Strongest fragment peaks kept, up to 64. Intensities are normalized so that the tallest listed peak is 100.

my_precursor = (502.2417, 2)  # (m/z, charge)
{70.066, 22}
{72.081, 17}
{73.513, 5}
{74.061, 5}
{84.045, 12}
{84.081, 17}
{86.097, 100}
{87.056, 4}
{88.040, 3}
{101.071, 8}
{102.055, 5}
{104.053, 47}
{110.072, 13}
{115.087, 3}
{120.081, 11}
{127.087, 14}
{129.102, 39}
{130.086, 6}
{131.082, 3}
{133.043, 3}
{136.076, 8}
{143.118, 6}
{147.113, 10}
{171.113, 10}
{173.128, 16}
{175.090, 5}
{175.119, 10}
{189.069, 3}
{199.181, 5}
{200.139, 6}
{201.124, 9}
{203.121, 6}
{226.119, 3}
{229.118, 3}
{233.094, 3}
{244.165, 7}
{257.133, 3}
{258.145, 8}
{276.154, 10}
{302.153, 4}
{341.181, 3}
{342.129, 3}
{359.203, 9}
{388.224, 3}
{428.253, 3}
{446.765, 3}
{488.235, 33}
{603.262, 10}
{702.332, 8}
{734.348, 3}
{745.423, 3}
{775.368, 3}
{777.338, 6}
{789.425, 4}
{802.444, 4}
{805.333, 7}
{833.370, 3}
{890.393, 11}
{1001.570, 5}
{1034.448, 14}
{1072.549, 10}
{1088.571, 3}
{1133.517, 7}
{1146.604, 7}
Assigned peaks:
imm P: 70.066
imm V: 72.081
imm E-H2O: 84.045
imm K-NH3: 84.081
imm L/I: 86.097
imm D: 88.040
imm E: 102.055
imm M: 104.053
y1-H2O: 129.102
y1-NH3: 130.086
a2: 143.118
y1: 147.113
b2: 171.113
internal-GM: 189.069
y2-H2O: 258.145
y2: 276.154
b3: 302.153
internal-PDE: 342.129
y4: 488.235
y5: 603.262
y6: 702.332
y7: 833.370
y8: 890.393
Proposed peptides: {"LGMVDPDEK": "99%"}
Mods: none
Calculated monoisotopic mass: 1002.4692 Da
Error: -0.3 ppm
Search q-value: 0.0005
Protein's organism: Nematostella vectensis
Measured neutral mass: 1002.469 Da
Stretches of unproven order: P6-D7

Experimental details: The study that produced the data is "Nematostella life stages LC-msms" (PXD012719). Species: Nematostella vectensis. Proteins were proteolysed with trypsin. Acquisition instrument: Q Exactive. Note that fragments of known charge are reported as if singly charged.